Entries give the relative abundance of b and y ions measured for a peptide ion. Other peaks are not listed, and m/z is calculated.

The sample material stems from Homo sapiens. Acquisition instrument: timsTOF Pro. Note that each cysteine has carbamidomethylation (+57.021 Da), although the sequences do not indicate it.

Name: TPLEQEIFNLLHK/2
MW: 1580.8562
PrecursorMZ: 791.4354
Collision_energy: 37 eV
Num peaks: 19
284.1717 55 y2
312.1918 28 b3
397.2558 100 y3
441.2344 38 b4
510.3398 15 y4
569.2930 53 b5
624.3828 58 y5
698.3356 27 b6
771.4512 26 y6
811.4196 28 b7
884.5353 65 y7
958.4880 11 b8
1013.5778 32 y8
1072.5310 22 b9
1141.6365 81 y9
1185.6150 44 b10
1270.6790 14 y10
1298.6991 11 b11
1383.7631 69 y11

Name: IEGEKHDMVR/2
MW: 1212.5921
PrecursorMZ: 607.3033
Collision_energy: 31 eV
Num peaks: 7
274.1874 43 y2
557.2930 77 b5
657.3137 33 y5
694.3519 77 b6
785.4087 58 y6
914.4512 73 y7
971.4727 100 y8

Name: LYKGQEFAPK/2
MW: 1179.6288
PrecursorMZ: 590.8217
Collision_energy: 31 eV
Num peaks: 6
244.1656 28 y2
315.2027 16 y3
590.3297 26 b5
591.3137 20 y5
904.4887 22 y8
937.4778 100 b8

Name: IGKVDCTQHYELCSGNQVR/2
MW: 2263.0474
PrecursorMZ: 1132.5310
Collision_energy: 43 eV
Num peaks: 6
299.2078 26 b3
402.2459 64 y3
513.3031 100 b5
820.3730 30 y7
1362.6219 16 y11
1604.7196 96 b13

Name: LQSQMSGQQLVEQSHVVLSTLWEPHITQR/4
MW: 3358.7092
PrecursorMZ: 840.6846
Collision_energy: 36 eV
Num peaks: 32
327.6877 49 y5 2+
329.1819 52 b3
376.2141 94 y6 2+
404.2252 89 y3
457.2405 29 b4
517.3093 72 y4
533.7751 71 y8 2+
590.3171 47 y9 2+
654.3682 26 y5
675.3130 48 b6
684.3569 54 y11 2+
751.4210 93 y6
839.9674 65 y14 2+
860.3931 24 b8
880.4636 47 y7
908.4968 89 y15 2+
988.4517 100 b9
1016.0422 44 y17 2+
1040.5282 99 b19 2+
1066.5428 25 y8
1080.5635 51 y18 2+
1091.0520 76 b20 2+
1101.5358 40 b10
1130.0977 51 y19 2+
1179.6270 61 y9
1240.6338 12 b22 2+
1280.6746 52 y10
1314.6982 11 y22 2+
1343.2090 87 y23 2+
1367.7067 11 y11
1452.2452 39 y25 2+
1480.7906 11 y12

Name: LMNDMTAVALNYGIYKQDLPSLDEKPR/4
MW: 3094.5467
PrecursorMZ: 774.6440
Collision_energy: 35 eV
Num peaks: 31
245.1318 76 b2
359.1747 88 b3
379.2138 97 y6 2+
400.2667 60 y3
471.2562 63 y8 2+
474.2017 10 b4
529.3093 57 y4
644.3362 35 y5
649.3409 27 y11 2+
706.2899 30 b6
794.9201 50 y13 2+
844.4523 22 y7
851.4622 29 y14 2+
879.9729 34 y15 2+
899.9470 34 b16 2+
941.5051 24 y8
961.5045 100 y16 2+
1018.5260 73 y17 2+
1054.5891 60 y9
1060.5166 24 b10
1075.0680 48 y18 2+
1110.5865 58 y19 2+
1160.1208 48 y20 2+
1169.6161 48 y10
1170.0741 48 b21 2+
1195.6394 60 y21 2+
1246.1632 53 y22 2+
1297.6747 43 y11
1337.6228 26 b12
1369.1969 13 y24 2+
1425.7697 22 y12

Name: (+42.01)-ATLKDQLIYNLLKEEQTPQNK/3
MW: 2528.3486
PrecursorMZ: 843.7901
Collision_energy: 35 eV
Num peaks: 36
215.1026 95 b2
261.1557 28 y2
389.2143 29 y3
463.2713 26 b8 2+
486.2671 99 y4
544.8030 46 b9 2+
551.2804 43 y9 2+
571.3086 43 b5
587.3148 11 y5
601.8244 72 b10 2+
607.8224 96 y10 2+
658.3665 50 b11 2+
699.3672 43 b6
714.9085 90 b12 2+
715.3734 55 y6
802.9175 12 y13 2+
812.4512 33 b7
843.4772 43 b14 2+
844.4159 30 y7
859.4596 65 y14 2+
907.9985 94 b15 2+
916.0016 77 y15 2+
925.5353 100 b8
973.4585 29 y8
1022.5517 12 b17 2+
1037.5444 74 y17 2+
1088.5986 30 b9
1101.5535 28 y9
1101.5919 48 y18 2+
1135.1073 63 b19 2+
1158.1339 11 y19 2+
1202.6416 11 b10
1214.6376 54 y10
1315.7256 11 b11
1428.8097 24 b12
1441.7645 45 y12

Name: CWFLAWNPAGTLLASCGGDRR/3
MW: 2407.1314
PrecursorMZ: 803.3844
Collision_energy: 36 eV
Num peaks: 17
331.2201 24 y2
347.1172 85 b2
494.1856 72 b3
607.2697 51 b4
667.3357 63 y13 2+
678.3068 52 b5
715.8621 54 y14 2+
772.8835 100 y15 2+
864.3862 13 b6
865.9232 70 y16 2+
901.4418 60 y17 2+
957.9838 77 y18 2+
991.4738 61 y9
1031.5179 24 y19 2+
1203.5404 60 b10
1262.6270 41 y12
1430.7169 94 y14

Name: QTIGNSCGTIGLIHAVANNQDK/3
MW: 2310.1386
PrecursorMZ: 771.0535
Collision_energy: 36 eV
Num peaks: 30
230.1135 66 b2
262.1397 41 y2
390.1983 55 y3
400.2191 40 b4
498.7465 55 y9 2+
504.2412 30 y4
514.2620 24 b5
555.2885 83 y10 2+
601.2940 35 b6
618.2842 56 y5
640.3413 61 y12 2+
689.3213 43 y6
696.8834 22 y13 2+
747.4072 20 y14 2+
762.3854 28 b15 2+
775.9179 51 y15 2+
788.3897 20 y7
847.4382 100 b17 2+
855.9332 66 y16 2+
859.4268 30 y8
899.4492 33 y17 2+
956.4707 96 y18 2+
961.4811 51 b19 2+
984.9814 47 y19 2+
996.4857 41 y9
1041.5234 82 y20 2+
1092.0474 22 y21 2+
1109.5698 52 y10
1202.5834 62 b12
1279.6753 23 y12

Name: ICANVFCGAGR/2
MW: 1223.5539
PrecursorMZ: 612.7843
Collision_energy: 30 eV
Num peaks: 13
274.1220 58 b2
303.1775 48 y3
345.1591 18 b3
360.1990 46 y4
459.2020 41 b4
520.2296 60 y5
558.2704 35 b5
667.2980 100 y6
705.3389 9 b6
766.3665 55 y7
880.4094 81 y8
951.4465 54 y9
1111.4772 30 y10

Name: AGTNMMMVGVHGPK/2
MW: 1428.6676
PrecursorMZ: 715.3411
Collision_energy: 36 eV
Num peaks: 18
230.1135 54 b3
301.1870 47 y3
344.1565 76 b4
438.2459 65 y4
475.1970 65 b5
537.3143 50 y5
594.3358 94 y6
606.2374 46 b6
693.4042 100 y7
737.2779 32 b7
824.4447 100 y8
893.3678 23 b9
955.4852 54 y9
1086.5256 38 y10
1129.4951 9 b11
1200.5686 21 y11
1301.6163 21 y12
1358.6378 24 y13

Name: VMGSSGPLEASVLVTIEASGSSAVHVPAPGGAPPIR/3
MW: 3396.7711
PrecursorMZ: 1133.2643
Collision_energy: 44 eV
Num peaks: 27
375.1697 58 b4
462.2017 12 b5
519.2231 59 b6
584.8329 45 y12 2+
616.2759 12 b7
669.8857 60 y14 2+
729.3600 15 b8
764.4413 12 y8
858.4026 49 b9
928.9843 85 y20 2+
929.4397 86 b10
932.5312 56 y10
1036.0502 26 y22 2+
1085.5844 29 y23 2+
1115.5402 79 b12
1142.1265 69 y24 2+
1168.6586 69 y12
1184.0967 25 b25 2+
1270.6952 15 y27 2+
1327.6926 27 b14
1335.2166 100 y28 2+
1440.2849 45 y30 2+
1468.7957 49 y31 2+
1512.3116 66 y32 2+
1512.8281 32 y16
1555.7949 77 b34 2+
1555.8276 79 y33 2+

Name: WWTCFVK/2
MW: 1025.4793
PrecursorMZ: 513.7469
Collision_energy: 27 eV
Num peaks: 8
246.1812 100 y2
373.1659 70 b2
393.2496 39 y3
474.2136 72 b3
553.2803 84 y4
654.3279 93 y5
840.4073 33 y6
880.3810 13 b6